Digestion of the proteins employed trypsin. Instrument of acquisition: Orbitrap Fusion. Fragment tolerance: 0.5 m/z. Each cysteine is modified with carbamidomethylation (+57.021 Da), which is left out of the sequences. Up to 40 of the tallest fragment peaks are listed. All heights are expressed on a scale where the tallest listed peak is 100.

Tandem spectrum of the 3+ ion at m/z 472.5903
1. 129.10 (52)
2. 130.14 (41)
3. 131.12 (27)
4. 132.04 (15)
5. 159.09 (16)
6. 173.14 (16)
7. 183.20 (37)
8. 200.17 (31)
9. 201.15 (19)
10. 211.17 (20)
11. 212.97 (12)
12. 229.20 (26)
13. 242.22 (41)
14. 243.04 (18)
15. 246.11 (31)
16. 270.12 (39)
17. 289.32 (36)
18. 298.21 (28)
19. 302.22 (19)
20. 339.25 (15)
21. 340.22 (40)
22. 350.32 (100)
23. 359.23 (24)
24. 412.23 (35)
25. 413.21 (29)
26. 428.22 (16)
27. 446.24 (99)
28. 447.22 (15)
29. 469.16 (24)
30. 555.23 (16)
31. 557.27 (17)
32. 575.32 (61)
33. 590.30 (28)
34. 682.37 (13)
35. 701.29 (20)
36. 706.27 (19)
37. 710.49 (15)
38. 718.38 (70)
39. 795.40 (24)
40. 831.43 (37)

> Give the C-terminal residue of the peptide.
Arginine (R)

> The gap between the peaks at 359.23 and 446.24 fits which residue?
The residue mass of serine (S) is 87.03, which matches the gap of 87.01.

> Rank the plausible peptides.
KLPIEEMESLAR (high, 99%)

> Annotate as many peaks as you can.
y2+: 246.11
y3+: 359.23
y4+: 446.24
y5+: 575.32
y6+: 706.27
b2+: 242.22
b3+: 339.25
b6+: 710.49
y2-NH3+: 229.20
y4-H2O+: 428.22
y5-H2O+: 557.27
b7-H2O++: 412.23
y4+ M+1: 447.22

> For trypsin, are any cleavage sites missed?
n = 1; after K1.

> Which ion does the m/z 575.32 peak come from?
The peak at m/z 575.32 is assigned to y5+, which represents the last 5 residues (ESLAR), charge 1+.

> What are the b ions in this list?
b2, b3 and b6.

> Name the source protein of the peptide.
Signal peptide peptidase SppA, 67K type (sppA, A0QSH0), residues 480 to 491.